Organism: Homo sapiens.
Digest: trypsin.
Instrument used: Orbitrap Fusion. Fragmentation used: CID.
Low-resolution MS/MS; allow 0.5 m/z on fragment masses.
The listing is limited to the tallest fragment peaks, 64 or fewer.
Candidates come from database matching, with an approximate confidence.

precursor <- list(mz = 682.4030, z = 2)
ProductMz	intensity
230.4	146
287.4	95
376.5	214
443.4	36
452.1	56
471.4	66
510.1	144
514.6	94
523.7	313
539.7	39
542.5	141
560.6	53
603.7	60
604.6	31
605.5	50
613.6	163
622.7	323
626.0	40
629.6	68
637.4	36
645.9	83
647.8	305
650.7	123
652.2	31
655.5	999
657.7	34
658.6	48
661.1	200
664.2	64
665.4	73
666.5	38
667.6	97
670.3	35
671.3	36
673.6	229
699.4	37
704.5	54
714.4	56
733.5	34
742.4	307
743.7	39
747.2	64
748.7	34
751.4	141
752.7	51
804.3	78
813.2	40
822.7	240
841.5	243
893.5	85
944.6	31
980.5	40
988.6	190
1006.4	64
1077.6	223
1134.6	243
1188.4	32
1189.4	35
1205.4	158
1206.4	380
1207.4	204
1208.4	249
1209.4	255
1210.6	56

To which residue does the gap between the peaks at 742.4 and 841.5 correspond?
gap=99.1; residue=valine (V); residue mass=99.1

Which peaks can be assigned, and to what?
y1 376.5
y2 523.7
y3 622.7
y4 751.4
y5 822.7
y6 893.5
y8 1077.6
y8^2+ 539.7
b1 287.4
b3 471.4
b4 542.5
b5 613.6
b6 742.4
b7 841.5
b8 988.6
y3-NH3 605.5
y4-H2O 733.5
a3 443.4
precursor-H2O^2+ 673.6

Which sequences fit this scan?
[TMT6plex]-GPSAAEVFK[TMT6plex] (near certain, 99%)

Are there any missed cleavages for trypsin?
Zero.